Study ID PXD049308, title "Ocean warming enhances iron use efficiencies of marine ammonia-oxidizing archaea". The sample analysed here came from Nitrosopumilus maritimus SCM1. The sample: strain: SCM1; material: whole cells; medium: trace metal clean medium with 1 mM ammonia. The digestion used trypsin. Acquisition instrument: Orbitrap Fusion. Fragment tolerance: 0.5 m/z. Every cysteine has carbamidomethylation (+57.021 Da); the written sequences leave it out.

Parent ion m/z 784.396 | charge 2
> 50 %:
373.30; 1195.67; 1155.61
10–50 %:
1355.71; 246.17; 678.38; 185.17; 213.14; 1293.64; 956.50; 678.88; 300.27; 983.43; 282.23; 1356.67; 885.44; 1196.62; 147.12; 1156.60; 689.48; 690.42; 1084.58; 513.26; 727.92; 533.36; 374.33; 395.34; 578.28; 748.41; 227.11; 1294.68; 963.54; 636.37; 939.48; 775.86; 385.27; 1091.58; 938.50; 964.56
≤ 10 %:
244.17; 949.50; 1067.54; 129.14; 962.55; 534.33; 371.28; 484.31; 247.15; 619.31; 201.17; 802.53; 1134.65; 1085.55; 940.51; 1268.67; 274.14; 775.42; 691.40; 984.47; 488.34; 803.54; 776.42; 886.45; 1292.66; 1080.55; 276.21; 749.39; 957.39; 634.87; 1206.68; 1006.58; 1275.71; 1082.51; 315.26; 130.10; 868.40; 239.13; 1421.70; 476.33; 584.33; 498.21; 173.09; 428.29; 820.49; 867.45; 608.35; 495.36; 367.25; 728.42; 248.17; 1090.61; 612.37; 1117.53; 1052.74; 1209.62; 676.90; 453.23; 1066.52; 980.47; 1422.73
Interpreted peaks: y3 373.30; b11 1195.67; y10 1155.61; y12 1355.71; y12^2 678.38; a2 185.17; b2 213.14; y8 956.50; b3 300.27; b3-H2O 282.23; y12 isotope 1356.67; y7 885.44; b11 isotope 1196.62; y1 147.12; y10 isotope 1156.60; y9 1084.58; y13^2 727.92; y3 isotope 374.33; b4-H2O 395.34; y10^2 578.28; y6 748.41; y8-NH3 939.48; a4 385.27; y8-H2O 938.50; b9 949.50; y9-NH3 1067.54; y1-H2O 129.14; b5 484.31; y5 619.31; b8-H2O 802.53; y9 isotope 1085.55; y11 1268.67; parent-H2O^2 775.42; y4 488.34; y7 isotope 886.45; b12 1292.66; b10 1080.55; y2 276.21; y6 isotope 749.39; y8 isotope 957.39; y11^2 634.87; b12-NH3 1275.71; y7-NH3 868.40; b13 1421.70; b8 820.49; y7-H2O 867.45; b6 612.37; y9-H2O 1066.52; b13 isotope 1422.73
Likeliest peptide: IVSIAQAHEMDPEK
Chance of being right: 99%
Mods: none; Chemical formula: C67H110N18O23S; Bond coverage: 13 of 13; Stretches of unproven order: none